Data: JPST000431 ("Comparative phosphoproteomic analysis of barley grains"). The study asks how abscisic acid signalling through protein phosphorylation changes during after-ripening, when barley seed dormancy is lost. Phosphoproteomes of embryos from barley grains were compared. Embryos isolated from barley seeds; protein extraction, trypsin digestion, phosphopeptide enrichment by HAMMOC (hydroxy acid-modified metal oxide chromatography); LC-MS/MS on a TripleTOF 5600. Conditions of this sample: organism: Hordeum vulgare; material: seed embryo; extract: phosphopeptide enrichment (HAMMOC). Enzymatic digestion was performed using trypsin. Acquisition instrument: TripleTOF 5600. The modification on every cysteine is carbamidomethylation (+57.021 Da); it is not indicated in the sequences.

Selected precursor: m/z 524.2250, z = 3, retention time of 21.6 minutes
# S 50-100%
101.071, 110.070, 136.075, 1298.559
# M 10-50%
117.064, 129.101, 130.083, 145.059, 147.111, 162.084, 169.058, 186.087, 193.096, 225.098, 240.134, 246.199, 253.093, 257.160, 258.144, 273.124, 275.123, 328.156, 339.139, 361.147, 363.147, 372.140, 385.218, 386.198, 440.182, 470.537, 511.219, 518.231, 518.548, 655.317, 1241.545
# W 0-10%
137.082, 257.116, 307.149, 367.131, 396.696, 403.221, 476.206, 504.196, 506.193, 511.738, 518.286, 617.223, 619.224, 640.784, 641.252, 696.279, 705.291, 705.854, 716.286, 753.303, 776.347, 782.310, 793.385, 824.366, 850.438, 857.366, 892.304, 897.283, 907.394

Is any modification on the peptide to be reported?
No.

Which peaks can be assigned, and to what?
y(1) 147.111, y(5) 655.317, y(5)++ 328.156, y(6)++ 396.696, y(7) 907.394, y(9)++ 511.219, y(11) 1241.545, y(12) 1298.559, y(13)+++ 476.206, b(2) 145.059, b(3) 273.124, y(1)-H2O 129.101, y(2)-H2O 257.160, y(2)-NH3 258.144, y(3)-H2O 385.218, y(3)-NH3 386.198, y(12)-H2O++ 640.784, y(13)-NH3++ 705.291, a(2) 117.064, prec-H2O+++ 518.231, prec-NH3+++ 518.548, int(GQ) 186.087, int(DH-CO) 225.098, int(DH) 253.093, int(HH) 275.123, immonium Q 101.071, immonium H 110.070, immonium Y 136.075

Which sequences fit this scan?
SGQGGYGGDHHDQQK
Assignment confidence: confident, 99%